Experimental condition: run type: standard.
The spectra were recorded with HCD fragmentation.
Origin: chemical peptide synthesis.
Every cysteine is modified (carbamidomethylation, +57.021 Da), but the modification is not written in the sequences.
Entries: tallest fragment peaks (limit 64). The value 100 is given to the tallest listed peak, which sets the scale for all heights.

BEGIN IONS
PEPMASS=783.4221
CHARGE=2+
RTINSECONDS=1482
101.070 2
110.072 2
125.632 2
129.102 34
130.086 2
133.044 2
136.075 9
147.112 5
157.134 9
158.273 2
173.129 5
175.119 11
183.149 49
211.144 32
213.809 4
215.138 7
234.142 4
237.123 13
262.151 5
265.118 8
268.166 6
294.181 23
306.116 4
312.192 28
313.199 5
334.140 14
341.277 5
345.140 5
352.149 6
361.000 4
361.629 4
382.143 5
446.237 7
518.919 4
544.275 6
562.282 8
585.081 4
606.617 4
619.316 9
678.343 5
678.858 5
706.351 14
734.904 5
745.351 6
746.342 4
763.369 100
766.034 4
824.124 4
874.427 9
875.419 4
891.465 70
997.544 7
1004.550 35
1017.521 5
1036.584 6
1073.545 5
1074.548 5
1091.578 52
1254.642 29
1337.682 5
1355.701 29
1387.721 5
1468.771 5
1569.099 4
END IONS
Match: PLTYSLKGSTQQSR
Confidence: 90%
Calculated monoisotopic mass: 1564.8209 Da
Error: +5.6 ppm
Intensity explained: 76%
Bond coverage: 11 of 13
Neutral mass: 1564.830 Da
Fragment matches:
763.369 → y(7)
891.465 → y(8)
1091.578 → y(10)
183.149 → a(2)
1004.550 → y(9)
211.144 → b(2)
1355.701 → y(12)
1254.642 → y(11)
312.192 → b(3)
294.181 → b(3)-H2O
706.351 → y(6)
334.140 → int. TYS-H2O
237.123 → int. TY-CO
175.119 → y(1)
136.075 → imm Y
619.316 → y(5)
265.118 → int. TY
562.282 → b(5)
215.138 → int. LT
446.237 → y(8) 2+
544.275 → b(5)-H2O
352.149 → int. TYS
745.351 → y(7)-H2O
1468.771 → y(13)
678.343 → y(12) 2+
262.151 → y(2)
1074.548 → y(10)-NH3
1337.682 → y(12)-H2O
746.342 → y(7)-NH3
101.070 → imm Q